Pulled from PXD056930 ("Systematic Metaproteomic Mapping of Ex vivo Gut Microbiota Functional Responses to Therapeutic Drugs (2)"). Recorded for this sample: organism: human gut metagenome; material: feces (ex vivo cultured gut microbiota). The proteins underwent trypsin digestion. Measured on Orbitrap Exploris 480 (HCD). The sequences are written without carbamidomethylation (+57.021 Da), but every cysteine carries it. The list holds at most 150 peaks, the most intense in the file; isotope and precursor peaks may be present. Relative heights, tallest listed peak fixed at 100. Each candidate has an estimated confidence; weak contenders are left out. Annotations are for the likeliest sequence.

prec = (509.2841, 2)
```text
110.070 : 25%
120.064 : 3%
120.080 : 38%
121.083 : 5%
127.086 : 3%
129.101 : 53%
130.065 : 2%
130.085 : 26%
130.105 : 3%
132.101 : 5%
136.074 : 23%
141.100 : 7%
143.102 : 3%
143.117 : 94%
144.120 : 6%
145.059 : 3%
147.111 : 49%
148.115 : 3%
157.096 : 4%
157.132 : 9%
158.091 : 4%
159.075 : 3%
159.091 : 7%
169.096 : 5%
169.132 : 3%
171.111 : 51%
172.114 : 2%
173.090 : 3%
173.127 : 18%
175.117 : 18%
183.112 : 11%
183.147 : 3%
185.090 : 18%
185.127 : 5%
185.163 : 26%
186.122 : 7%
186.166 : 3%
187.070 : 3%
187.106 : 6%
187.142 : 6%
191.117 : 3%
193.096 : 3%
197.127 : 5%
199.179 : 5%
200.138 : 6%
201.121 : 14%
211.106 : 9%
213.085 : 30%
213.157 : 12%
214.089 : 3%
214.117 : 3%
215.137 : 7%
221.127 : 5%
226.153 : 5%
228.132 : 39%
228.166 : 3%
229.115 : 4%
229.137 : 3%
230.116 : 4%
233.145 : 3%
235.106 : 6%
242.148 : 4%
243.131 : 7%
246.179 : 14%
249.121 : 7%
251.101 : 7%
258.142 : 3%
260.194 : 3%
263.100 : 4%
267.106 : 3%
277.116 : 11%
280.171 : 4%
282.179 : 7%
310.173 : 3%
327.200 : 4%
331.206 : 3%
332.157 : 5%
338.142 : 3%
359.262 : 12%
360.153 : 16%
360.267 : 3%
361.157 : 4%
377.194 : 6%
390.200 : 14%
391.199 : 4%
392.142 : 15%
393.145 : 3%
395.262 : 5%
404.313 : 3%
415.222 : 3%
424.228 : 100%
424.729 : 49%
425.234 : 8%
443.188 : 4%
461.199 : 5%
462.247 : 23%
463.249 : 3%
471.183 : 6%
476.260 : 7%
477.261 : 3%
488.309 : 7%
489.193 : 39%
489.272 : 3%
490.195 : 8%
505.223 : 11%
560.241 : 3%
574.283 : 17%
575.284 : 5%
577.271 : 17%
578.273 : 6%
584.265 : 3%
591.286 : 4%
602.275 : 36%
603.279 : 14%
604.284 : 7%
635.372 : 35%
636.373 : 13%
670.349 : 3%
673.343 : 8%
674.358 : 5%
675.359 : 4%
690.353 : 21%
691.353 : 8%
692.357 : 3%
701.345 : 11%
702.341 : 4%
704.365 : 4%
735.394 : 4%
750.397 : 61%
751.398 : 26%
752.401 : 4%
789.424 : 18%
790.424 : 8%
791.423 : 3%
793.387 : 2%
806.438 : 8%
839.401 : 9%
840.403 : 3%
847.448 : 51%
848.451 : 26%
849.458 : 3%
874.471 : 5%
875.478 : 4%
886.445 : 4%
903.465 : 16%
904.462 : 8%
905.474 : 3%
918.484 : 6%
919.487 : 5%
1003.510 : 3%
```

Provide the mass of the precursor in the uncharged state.
The value is 1016.554 Da, the product of (m/z − 1.00728) and 2.

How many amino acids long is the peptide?
Number of residues: 9.

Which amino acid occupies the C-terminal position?
Lysine, i.e. K.

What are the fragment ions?
| m/z | ion |
|---|---|
| 147.111 | y1 |
| 246.179 | y2 |
| 359.262 | y3 |
| 635.372 | y5 |
| 750.397 | y6 |
| 847.448 | y7 |
| 424.228 | y7++ |
| 918.484 | y8 |
| 171.111 | b2 |
| 129.101 | y1-H2O |
| 130.085 | y1-NH3 |
| 415.222 | y7-H2O++ |
| 143.117 | a2 |
| 360.153 | internal-PDF |
| 390.200 | internal-FEL |
| 392.142 | internal-DFE |
| 489.193 | internal-PDFE |
| 505.223 | internal-DFEL |
| 602.275 | internal-PDFEL |
| 701.345 | internal-PDFELV |
| 120.080 | Imm-F |
| 121.083 | Imm-F iso1 |
| 130.105 | y1-H2O iso1 |
| 144.120 | a2 iso1 |
| 148.115 | y1 iso1 |
| 172.114 | b2 iso1 |
| 360.267 | y3 iso1 |
| 361.157 | internal-PDF iso1 |
| 393.145 | internal-DFE iso1 |
| 424.729 | y7++ iso1 |
| 425.234 | y7++ iso2 |
| 490.195 | internal-PDFE iso1 |
| 603.279 | internal-PDFEL iso1 |
| 604.284 | internal-PDFEL iso2 |
| 636.373 | y5 iso1 |
| 751.398 | y6 iso1 |
| 752.401 | y6 iso2 |
| 848.451 | y7 iso1 |
| 849.458 | y7 iso2 |
| 919.487 | y8 iso1 |

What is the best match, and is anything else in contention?
VAPDFELVK 0.99

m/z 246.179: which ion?
m/z 246.179 corresponds to y2, i.e. the last 2 residues (VK), charge 1+.